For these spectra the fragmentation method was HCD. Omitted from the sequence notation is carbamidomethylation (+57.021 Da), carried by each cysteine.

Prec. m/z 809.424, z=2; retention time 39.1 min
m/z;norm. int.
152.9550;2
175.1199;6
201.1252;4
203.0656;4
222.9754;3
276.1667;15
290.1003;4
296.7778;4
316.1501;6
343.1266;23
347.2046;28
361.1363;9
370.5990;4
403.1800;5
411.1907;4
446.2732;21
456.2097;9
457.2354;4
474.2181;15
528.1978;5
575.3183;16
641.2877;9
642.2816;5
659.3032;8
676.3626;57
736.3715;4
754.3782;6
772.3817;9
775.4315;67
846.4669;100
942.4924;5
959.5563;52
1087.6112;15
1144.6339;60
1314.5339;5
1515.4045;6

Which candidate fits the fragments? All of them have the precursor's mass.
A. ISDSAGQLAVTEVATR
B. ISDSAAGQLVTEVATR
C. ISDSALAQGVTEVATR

ISDSAGQLAVTEVATR, labeled A. Matches among the b and y ions: 18 for A, 13 for B and 13 for C.

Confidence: 99%
Peak annotations:
- 175.12: y1
- 201.13: b2
- 203.07: int. SD
- 276.17: y2
- 290.10: int. SDS
- 316.15: b3
- 347.20: y3
- 361.14: int. SDSA
- 403.18: b4
- 446.27: y4
- 456.21: b5-H2O
- 474.22: b5
- 575.32: y5
- 641.29: b7-H2O
- 642.28: b7-NH3
- 659.30: b7
- 676.36: y6
- 754.38: b8-H2O
- 772.38: b8
- 775.43: y7
- 846.47: y8
- 942.49: b10
- 959.56: y9
- 1087.61: y10
- 1144.63: y11